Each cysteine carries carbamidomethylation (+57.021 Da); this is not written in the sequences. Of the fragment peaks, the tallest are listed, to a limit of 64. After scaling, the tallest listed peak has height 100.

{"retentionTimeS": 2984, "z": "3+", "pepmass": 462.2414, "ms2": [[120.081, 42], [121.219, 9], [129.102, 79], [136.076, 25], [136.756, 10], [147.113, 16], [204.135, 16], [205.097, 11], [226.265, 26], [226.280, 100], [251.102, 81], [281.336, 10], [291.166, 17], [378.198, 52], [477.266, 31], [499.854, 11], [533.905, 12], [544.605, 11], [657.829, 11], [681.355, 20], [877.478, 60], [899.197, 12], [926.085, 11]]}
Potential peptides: {"DYTKPVGFVSSGK": "confident, 99%"}
Molecular formula: C63H97N15O20
Precursor error: -0.8 ppm
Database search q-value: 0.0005
Observed mass: 1383.702 Da
Order not fixed by the main ion series: D1-K4, P5-V6, G7-F8
Assigned peaks:
- 251.102: a2+
- 129.102: y1-H2O+
- 877.478: y9+
- 378.198: y4+
- 120.081: immonium F
- 477.266: y5+
- 136.076: immonium Y
- 681.355: y7+
- 291.166: y3+
- 204.135: y2+
- 147.113: y1+
- 205.097: internal GF

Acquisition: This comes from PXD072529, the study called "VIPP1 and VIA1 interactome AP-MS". The study's record names Synechocystis sp. PCC 6803 and Chlamydomonas reinhardtii. Digitonin lysis, anti-VIPP1 (Protein A Dynabeads) or anti-FLAG M2 immunoprecipitation, SDS-PAGE, in-gel reduction, alkylation and trypsin digestion; nano-LC C18 with Orbitrap Exploris 480 FAIMS DDA or Orbitrap Astral DIA. Conditions of this sample: extract: co-immunoprecipitation eluate, in-gel trypsin digest. The protein sample was treated with trypsin for digestion. Note that fragmentation was by HCD.